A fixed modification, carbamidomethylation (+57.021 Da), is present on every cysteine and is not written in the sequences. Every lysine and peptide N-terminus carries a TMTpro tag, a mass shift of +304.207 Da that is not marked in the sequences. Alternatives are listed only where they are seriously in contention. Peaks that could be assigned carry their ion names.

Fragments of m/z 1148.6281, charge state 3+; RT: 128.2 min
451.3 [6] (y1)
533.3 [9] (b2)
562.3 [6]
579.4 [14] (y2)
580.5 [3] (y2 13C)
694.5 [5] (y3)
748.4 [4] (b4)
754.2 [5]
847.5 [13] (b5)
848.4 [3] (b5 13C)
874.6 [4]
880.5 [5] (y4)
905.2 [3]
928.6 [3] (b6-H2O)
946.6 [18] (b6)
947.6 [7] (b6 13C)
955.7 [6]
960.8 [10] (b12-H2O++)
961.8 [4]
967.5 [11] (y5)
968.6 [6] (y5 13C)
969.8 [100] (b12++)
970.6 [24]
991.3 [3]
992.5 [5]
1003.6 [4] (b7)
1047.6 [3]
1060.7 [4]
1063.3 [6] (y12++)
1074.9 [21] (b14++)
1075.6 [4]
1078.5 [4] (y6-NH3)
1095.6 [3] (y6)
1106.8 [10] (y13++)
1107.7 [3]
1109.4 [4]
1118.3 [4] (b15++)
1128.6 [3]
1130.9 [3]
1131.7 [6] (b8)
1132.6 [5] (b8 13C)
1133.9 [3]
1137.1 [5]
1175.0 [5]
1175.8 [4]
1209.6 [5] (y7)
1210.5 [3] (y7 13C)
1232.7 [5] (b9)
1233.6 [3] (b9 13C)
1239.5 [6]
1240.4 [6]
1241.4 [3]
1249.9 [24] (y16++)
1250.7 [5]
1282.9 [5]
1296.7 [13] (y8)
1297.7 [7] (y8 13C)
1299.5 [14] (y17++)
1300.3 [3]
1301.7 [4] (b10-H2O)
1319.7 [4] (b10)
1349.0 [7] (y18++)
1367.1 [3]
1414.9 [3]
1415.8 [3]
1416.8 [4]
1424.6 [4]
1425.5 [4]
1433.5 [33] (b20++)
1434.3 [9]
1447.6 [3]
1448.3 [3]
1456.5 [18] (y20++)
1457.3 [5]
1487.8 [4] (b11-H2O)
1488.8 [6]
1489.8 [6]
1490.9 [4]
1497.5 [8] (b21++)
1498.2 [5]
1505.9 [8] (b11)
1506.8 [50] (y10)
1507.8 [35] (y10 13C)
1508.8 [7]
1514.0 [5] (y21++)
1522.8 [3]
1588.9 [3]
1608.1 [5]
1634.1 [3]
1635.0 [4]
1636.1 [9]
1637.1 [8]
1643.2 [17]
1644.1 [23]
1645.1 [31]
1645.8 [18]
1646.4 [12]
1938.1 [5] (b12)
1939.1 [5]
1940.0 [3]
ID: LDNTVVGQTSWKPISNQSWDQK, probability 0.99
Molecular formula: C135[13C]21H246N34[15N]6O46
Calculated mass: 3442.8667 Da
Mass error: -1.2 ppm
Share of listed intensity explained: 61%
Cleavages seen: 19 of 21
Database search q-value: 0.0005
Organism: Homo sapiens
Measured neutral mass: 3442.862 Da
Residues the ladder does not order: N3-T4, P13-I14

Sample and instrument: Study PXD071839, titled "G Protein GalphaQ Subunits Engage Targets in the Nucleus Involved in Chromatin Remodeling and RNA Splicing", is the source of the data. The specimen is from Homo sapiens. Experimental condition: strain: HEK293A; material: cells; extract: streptavidin pulldown of biotinylated proteins; multiplexed conditions: Galphaq(Q209L)-TurboID, Galphaq(wild type)-TurboID, TurboID-CaaX control. The protease here was trypsin. Instrument = Orbitrap Fusion; fragmentation = CID. The fragment scans are low resolution (about ±0.5 m/z).